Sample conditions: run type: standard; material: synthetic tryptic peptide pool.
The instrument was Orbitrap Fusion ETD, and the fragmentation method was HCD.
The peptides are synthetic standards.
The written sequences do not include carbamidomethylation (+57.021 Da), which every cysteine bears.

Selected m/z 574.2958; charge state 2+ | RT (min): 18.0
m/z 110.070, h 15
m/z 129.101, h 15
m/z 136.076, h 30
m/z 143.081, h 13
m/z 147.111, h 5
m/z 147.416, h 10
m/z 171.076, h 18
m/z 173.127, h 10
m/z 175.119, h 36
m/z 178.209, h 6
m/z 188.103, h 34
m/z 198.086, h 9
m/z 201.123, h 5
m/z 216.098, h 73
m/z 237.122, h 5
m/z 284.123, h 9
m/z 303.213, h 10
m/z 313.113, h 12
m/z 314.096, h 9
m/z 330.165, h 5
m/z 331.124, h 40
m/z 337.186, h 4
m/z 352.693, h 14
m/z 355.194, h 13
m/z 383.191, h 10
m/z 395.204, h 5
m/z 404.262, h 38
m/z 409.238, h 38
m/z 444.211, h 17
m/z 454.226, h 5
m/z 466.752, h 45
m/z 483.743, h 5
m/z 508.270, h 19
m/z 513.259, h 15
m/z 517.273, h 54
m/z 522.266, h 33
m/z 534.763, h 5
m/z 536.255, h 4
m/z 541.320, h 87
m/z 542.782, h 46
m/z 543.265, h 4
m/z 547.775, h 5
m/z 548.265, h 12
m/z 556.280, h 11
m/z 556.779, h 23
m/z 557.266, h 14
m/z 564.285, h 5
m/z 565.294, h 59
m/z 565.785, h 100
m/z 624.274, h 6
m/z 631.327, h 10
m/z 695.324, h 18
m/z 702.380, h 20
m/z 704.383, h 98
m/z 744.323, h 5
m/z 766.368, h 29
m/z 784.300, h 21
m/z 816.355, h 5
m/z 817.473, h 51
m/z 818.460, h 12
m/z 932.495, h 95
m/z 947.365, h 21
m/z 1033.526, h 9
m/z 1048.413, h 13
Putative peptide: NTDLYHTKR
Estimated probability: 0.99
Could also be: none
Elemental formula: C49H78N16O16; Monoisotopic mass: 1146.5782 Da; Cleavages seen: 8 of 8; Specificity: one end was not made by the enzyme; Order taken from the database: none
Fragment assignments: 110.070 [imm. H], 136.076 [imm. Y], 175.119 [y1], 188.103 [a2], 198.086 [b2-H2O], 216.098 [b2], 303.213 [y2], 313.113 [b3-H2O], 314.096 [b3-NH3], 330.165 [internal-TDL], 331.124 [b3], 352.693 [y5²⁺], 404.262 [y3], 409.238 [y6²⁺], 444.211 [b4], 466.752 [y7²⁺], 508.270 [y8-H2O²⁺], 517.273 [y8²⁺], 541.320 [y4], 565.294 [parent-H2O²⁺], 565.785 [parent-NH3²⁺], 704.383 [y5], 744.323 [b6], 817.473 [y6], 932.495 [y7], 1033.526 [y8]